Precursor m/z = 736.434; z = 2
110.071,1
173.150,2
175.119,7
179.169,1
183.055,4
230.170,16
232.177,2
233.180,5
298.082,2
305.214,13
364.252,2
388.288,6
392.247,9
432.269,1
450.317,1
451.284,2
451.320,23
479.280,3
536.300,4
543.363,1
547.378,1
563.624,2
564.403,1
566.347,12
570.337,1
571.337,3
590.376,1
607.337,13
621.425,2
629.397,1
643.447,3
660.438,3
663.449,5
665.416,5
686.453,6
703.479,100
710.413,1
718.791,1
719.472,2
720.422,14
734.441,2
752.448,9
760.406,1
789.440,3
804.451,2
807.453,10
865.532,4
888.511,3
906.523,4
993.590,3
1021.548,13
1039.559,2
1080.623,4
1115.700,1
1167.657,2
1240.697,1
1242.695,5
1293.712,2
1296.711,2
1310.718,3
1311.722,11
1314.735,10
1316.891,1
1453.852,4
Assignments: 451.320 (y1), 566.347 (y2), 665.416 (y3), 752.448 (y4), 865.532 (y5), 993.590 (y7), 1080.623 (y8), 392.247 (b1), 479.280 (b2), 536.300 (b3), 607.337 (b4), 720.422 (b5), 807.453 (b6), 906.523 (b7), 1021.548 (b8), 734.441 (y4-H2O), 789.440 (b6-H2O), 888.511 (b7-H2O), 364.252 (a1), 451.284 (a2), 305.214 (tag ion)
Peptide: (+304.21)-SSGALSVDK(+304.21) [0.99]
Modifications: a TMTpro tag on the N-terminus and a TMTpro tag on K9
Formula: C51[13C]14H112N12[15N]4O21
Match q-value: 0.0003
Protein's organism: Mus musculus
Precursor neutral mass: 1470.853 Da
Order taken from the database: none

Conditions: This sample is of Mus musculus origin. Proteins were cut into peptides with trypsin. What were the spectra measured on? Orbitrap Fusion Lumos.